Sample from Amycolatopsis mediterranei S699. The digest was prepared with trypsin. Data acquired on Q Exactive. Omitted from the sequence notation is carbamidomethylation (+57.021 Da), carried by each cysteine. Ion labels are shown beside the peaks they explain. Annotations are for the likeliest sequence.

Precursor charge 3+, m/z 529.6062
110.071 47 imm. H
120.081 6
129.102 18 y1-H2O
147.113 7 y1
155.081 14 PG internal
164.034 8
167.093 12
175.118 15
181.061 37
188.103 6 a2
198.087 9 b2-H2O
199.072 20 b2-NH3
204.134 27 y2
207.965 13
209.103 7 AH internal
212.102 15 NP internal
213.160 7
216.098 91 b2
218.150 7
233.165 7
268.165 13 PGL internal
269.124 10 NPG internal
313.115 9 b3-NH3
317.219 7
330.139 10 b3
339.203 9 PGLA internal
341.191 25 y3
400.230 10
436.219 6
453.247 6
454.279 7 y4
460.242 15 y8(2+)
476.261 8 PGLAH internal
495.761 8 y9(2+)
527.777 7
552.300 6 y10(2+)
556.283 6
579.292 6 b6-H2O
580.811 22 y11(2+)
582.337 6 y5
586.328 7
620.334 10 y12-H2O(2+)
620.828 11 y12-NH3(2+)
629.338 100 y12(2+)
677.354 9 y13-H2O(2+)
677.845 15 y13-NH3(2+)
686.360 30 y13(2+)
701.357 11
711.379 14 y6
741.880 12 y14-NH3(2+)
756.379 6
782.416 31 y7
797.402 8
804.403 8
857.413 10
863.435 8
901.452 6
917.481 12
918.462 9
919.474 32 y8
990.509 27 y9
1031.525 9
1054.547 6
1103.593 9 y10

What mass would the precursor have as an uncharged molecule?
The neutral mass is 1585.797 Da, from (m/z − 1.00728) × 3.

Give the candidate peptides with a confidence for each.
SQNPGLAHAEQLHGK 0.99

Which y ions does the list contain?
y1, y2, y3, y4, y5, y6, y7, y8, y9, y10, y11, y12 and y13.

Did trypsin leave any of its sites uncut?
There are none.